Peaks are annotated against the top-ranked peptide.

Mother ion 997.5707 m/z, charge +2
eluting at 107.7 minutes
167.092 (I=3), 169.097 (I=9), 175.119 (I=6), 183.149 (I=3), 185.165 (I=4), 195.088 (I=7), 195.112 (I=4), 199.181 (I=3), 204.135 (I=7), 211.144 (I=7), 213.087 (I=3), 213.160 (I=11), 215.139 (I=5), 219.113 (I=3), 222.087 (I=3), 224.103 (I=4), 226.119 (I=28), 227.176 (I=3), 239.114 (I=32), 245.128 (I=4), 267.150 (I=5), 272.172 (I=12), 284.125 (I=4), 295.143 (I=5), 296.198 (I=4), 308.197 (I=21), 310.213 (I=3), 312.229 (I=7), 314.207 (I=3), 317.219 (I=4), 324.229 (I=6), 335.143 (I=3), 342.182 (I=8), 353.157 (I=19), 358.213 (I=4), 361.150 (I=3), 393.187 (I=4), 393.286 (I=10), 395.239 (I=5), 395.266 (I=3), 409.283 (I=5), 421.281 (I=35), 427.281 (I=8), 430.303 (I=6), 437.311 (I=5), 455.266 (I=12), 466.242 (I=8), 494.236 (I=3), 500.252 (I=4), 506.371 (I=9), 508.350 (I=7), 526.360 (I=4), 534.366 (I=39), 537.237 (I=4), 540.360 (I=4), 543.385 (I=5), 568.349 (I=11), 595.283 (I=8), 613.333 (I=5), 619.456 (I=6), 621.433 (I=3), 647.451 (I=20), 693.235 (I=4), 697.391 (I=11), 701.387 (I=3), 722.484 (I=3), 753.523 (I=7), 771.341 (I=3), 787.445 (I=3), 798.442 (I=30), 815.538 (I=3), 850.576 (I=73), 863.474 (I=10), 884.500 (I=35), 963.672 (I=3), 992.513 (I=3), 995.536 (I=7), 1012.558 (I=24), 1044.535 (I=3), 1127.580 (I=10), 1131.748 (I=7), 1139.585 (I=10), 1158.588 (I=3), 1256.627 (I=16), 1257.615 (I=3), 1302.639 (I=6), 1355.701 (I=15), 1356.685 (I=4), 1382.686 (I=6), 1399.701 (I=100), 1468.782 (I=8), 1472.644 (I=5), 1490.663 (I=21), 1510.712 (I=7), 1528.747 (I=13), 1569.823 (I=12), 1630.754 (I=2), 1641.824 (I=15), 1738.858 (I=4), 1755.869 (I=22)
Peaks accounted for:
- 175.119: y1
- 185.165: a2
- 213.160: b2
- 272.172: y2
- 312.229: b3
- 508.350: b5-H2O
- 526.360: b5
- 621.433: b6-H2O
- 787.445: y7
- 884.500: y8
- 995.536: y9-NH3
- 1012.558: y9
- 1127.580: y10
- 1256.627: y11
- 1355.701: y12
- 1468.782: y13
- 1569.823: y14
Match: LVVITLVEDQPPSFAIPR
Estimated confidence: very strong
Also possible: none
PTMs: none | Formula: C93H152N22O26 | Monoisotopic mass: 1993.1248 Da | Error: +1.0 ppm | Share of listed intensity explained: 18% | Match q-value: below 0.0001 | Neutral mass: 1993.127 Da | Stretches of unproven order: L1-V2, P12-I16
Apparently also in the isolation window: THNLEPYFESFINNLR, 2+, precursor 997.49. Ions: b2 239.114, b3 353.157, b4 466.242, b5 595.283, y7 863.474, y8 992.513, y9 1139.585, y11 1399.701, y12 1528.747, y13 1641.824, y14 1755.869

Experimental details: Conditions of this sample: organism: Cuerna striata; material: spermatostyles (pooled from several males); extract: SDS-PAGE gel slice, in-gel tryptic digest; fraction: gel slice 4. Protease: trypsin. Tandem mass spectra were obtained on Orbitrap Fusion Lumos.